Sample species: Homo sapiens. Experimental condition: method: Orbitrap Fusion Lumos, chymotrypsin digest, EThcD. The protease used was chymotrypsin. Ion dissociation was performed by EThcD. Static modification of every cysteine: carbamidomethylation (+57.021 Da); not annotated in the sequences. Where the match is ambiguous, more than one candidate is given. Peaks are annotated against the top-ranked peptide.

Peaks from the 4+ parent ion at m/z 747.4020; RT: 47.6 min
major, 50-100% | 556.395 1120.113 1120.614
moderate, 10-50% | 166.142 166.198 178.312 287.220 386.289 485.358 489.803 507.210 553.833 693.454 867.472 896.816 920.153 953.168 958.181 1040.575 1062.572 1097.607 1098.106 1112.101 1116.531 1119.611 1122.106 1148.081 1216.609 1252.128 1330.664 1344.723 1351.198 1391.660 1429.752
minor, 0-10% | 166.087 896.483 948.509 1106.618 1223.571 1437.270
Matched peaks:
| m/z | ion |
|---|---|
| 1437.270 | y27 2+ |
| 1148.081 | z22 2+ |
| 1216.609 | z23 2+ |
| 1252.128 | z24 2+ |
| 1351.198 | z26 2+ |
| 953.168 | z27 3+ |
| 920.153 | b26 3+ |
| 287.220 | c2 |
| 386.289 | c3 |
| 485.358 | c4 |
| 556.395 | c5 |
| 693.454 | c6 |
| 489.803 | c8 2+ |
| 553.833 | c9 2+ |
| 1344.723 | c25 2+ |
| 896.816 | c25 3+ |
| 958.181 | c27 3+ |
Peptide candidates:
- LRVVAHREQREGSLQVGNEAPVTGSSPL 0.90
Modifications: none
Chemical formula: C126H212N42O42
Theoretical neutral mass: 2985.5744 Da
Intensity explained: 46%
Bonds covered: 11 of 27
Organism: Homo sapiens
Neutral mass: 2985.579 Da
Order not shown by the fragments: R7-E8, R10-S25